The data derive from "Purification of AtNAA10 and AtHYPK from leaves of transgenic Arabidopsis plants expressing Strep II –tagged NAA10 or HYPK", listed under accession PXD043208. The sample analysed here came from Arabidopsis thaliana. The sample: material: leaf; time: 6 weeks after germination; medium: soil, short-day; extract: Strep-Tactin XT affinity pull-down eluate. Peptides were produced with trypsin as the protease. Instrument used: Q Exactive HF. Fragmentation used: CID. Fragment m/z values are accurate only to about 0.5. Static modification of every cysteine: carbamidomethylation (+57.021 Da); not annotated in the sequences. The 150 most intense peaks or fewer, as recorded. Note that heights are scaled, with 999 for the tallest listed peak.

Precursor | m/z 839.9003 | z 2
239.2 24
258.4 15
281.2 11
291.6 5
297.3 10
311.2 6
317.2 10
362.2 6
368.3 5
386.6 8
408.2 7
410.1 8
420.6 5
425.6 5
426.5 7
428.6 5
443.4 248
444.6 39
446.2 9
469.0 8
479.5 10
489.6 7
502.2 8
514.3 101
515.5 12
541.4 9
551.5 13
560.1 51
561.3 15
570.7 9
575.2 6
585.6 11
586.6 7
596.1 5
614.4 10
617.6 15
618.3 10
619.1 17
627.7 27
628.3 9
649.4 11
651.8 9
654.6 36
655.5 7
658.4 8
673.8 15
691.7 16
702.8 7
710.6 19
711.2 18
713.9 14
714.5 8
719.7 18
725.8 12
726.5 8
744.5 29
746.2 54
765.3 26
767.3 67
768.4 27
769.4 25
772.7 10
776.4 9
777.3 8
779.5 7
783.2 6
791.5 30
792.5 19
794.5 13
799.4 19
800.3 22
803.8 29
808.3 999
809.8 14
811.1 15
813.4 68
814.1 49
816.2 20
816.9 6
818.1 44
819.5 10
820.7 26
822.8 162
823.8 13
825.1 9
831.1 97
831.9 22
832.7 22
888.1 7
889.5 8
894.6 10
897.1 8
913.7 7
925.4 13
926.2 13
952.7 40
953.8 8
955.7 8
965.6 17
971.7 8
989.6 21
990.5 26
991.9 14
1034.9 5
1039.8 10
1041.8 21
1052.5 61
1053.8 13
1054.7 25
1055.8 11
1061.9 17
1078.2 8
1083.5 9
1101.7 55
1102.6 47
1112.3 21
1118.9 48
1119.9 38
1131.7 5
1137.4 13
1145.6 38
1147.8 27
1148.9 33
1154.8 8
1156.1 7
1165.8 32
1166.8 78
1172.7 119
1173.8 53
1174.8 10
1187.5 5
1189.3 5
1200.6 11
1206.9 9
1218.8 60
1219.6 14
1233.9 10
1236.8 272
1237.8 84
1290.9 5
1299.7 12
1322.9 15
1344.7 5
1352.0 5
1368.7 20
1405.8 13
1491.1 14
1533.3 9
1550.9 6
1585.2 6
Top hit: STAGEDEM[Oxidation]SKLAPAQK
Est. probability: 0.99
Modified residues: oxidation on M8
Monoisotopic mass: 1677.7880 Da
Backbone bonds with an ion: 6 of 15
Measured neutral mass: 1677.786 Da
Residues the ladder does not order: S1-T2, A3-D6, M8-K10, P13-K16
Fragment ions: y(4) = 443.4 | y(5) = 514.3 | y(6) = 627.7 | y(9) = 989.6 | y(10) = 1118.9 | y(10)²⁺ = 560.1 | y(14)²⁺ = 746.2 | b(10) = 1052.5 | b(11) = 1165.8 | b(12) = 1236.8 | y(10)-NH3 = 1101.7 | b(11)-H2O = 1147.8 | b(12)-H2O = 1218.8 | prec-H2O²⁺ = 831.1 | y(4) M+1 = 444.6 | y(5) M+1 = 515.5 | y(10)-NH3 M+1 = 1102.6 | y(10) M+1 = 1119.9 | b(12)-H2O M+1 = 1219.6 | b(12) M+1 = 1237.8